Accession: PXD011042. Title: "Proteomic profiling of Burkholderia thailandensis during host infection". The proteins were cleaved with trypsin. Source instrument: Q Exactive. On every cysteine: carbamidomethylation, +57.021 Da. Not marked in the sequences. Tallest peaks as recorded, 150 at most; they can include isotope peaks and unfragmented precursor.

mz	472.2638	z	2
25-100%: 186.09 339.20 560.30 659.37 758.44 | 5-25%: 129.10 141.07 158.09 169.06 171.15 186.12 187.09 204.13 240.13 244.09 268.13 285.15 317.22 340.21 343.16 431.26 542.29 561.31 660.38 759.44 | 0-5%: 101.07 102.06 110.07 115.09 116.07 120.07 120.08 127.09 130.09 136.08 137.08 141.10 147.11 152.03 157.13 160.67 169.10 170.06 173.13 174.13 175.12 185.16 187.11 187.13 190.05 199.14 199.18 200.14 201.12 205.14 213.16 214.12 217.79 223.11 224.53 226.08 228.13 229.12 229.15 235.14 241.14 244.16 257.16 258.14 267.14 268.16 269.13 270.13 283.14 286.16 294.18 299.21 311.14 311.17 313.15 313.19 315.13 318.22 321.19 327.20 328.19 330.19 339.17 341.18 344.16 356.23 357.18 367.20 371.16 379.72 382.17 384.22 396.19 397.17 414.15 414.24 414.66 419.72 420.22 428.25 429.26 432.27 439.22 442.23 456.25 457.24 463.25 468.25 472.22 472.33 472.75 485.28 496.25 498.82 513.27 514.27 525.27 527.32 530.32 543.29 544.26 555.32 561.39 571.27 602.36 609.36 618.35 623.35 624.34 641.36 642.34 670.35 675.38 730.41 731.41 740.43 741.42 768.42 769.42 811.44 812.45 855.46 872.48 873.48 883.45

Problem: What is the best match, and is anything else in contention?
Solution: ANVVENLGK 99%

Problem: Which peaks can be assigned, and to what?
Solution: 147.11 -> y1; 204.13 -> y2; 317.22 -> y3; 431.26 -> y4; 560.30 -> y5; 659.37 -> y6; 330.19 -> y6^2; 758.44 -> y7; 379.72 -> y7^2; 872.48 -> y8; 186.09 -> b2; 285.15 -> b3; 384.22 -> b4; 513.27 -> b5; 129.10 -> y1-H2O; 130.09 -> y1-NH3; 186.12 -> y2-H2O; 187.11 -> y2-NH3; 299.21 -> y3-H2O; 542.29 -> y5-H2O; 641.36 -> y6-H2O; 642.34 -> y6-NH3; 740.43 -> y7-H2O; 741.42 -> y7-NH3; 855.46 -> y8-NH3; 169.06 -> b2-NH3; 267.14 -> b3-H2O; 268.13 -> b3-NH3; 367.20 -> b4-NH3; 158.09 -> a2; 257.16 -> a3; 356.23 -> a4; 463.25 -> parent-H2O^2; 171.15 -> VV-CO internal; 199.14 -> VV internal; 200.14 -> NL-CO internal; 201.12 -> VE-CO internal; 214.12 -> NV internal; 226.08 -> EN-H2O internal; 228.13 -> NL internal; 229.12 -> VE internal; 244.09 -> EN internal; 313.19 -> NVV internal; 328.19 -> VVE internal; 339.17 -> ENL-H2O internal; 343.16 -> VEN internal; 357.18 -> ENL internal; 442.23 -> NVVE internal; 456.25 -> VENL internal; 102.06 -> imm E; 170.06 -> b2-NH3 13C; 187.09 -> b2 13C; 187.13 -> y2-H2O 13C; 205.14 -> y2 13C; 269.13 -> b3-NH3 13C; 286.16 -> b3 13C; 318.22 -> y3 13C; 344.16 -> VEN internal 13C; 432.27 -> y4 13C; 457.24 -> VENL internal 13C; 514.27 -> b5 13C; 561.31 -> y5 13C; 660.38 -> y6 13C; 759.44 -> y7 13C

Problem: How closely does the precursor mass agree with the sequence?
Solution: Calculated m/z 472.2640 implies an error of -0.4 ppm.